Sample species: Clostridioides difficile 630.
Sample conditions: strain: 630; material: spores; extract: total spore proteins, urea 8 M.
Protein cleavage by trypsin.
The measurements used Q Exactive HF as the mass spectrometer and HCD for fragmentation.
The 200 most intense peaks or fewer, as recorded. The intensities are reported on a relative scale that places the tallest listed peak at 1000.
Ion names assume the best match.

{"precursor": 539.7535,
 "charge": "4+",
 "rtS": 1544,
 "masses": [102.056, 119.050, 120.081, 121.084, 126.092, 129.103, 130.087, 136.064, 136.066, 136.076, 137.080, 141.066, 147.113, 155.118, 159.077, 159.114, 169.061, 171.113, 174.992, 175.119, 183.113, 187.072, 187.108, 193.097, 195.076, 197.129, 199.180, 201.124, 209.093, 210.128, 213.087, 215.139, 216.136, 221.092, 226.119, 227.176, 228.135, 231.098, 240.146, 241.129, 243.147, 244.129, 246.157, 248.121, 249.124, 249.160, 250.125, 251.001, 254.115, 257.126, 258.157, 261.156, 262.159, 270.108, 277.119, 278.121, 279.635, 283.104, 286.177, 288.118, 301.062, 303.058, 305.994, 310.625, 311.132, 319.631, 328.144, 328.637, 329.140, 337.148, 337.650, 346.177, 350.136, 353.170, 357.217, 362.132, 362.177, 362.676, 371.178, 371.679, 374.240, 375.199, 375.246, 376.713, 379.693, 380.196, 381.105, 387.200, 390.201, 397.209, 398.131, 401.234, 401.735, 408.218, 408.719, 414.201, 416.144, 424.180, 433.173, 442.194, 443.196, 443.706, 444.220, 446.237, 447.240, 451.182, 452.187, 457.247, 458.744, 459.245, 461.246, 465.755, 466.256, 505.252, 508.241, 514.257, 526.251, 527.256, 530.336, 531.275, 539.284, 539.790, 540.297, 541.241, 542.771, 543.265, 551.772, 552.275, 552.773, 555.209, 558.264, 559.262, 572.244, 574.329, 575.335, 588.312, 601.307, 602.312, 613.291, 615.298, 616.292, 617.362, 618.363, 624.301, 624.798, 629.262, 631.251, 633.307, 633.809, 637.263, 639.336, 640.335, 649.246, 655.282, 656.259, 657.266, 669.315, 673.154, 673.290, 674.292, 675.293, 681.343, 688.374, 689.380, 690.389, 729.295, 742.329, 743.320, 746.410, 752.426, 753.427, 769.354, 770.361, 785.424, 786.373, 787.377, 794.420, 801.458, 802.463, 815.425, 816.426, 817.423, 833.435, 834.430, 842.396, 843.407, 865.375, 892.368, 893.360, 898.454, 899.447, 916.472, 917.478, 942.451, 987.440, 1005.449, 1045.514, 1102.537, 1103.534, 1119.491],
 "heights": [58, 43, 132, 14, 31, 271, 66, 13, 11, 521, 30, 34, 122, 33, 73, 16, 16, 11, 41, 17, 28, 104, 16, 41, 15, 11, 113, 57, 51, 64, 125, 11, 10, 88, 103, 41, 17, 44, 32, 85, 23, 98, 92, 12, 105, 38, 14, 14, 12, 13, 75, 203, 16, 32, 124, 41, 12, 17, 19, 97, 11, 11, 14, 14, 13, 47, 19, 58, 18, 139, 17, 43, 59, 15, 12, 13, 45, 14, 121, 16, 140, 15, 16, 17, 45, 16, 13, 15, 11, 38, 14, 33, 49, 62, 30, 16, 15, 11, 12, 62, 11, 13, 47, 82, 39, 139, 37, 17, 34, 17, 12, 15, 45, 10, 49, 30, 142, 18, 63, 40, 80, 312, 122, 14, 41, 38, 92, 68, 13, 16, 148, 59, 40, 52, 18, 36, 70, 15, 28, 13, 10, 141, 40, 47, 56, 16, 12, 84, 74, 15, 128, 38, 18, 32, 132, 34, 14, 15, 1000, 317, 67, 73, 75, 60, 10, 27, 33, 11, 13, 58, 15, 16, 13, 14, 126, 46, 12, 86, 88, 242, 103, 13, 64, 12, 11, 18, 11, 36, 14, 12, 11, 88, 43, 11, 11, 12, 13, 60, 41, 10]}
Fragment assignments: none
Matches: none found